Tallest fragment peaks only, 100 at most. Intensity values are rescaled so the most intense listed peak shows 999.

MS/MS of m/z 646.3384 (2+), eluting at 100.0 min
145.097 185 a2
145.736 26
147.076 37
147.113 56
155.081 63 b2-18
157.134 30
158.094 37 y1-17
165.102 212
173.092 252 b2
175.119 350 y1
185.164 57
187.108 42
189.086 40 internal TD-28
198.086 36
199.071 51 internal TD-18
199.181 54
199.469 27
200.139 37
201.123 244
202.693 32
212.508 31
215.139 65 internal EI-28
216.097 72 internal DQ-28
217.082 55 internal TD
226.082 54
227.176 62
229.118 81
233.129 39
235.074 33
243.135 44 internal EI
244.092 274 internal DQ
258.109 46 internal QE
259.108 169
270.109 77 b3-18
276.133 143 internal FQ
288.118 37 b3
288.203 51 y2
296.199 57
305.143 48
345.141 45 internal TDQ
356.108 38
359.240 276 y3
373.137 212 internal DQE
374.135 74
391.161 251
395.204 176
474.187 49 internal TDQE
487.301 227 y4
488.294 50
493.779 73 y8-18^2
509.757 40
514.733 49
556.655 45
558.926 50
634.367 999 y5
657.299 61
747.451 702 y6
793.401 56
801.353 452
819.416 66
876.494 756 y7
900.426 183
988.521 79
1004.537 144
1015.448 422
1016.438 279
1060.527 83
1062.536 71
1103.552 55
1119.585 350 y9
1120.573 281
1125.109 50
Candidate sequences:
  ATDQEIFQAIR, probability 99%
Modified residues: none | Calculated mass: 1290.6568 Da | Mass error: +4.2 ppm | Share of listed intensity explained: 55% | Cleavages seen: 9 of 10 | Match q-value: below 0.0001 | From protein: Lysine--tRNA ligase (lysS, Q6MKP9) | Position in protein: 346-356 | Species: Bdellovibrio bacteriovorus

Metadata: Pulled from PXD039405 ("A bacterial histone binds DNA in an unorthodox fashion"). Digested with trypsin. These are HCD spectra.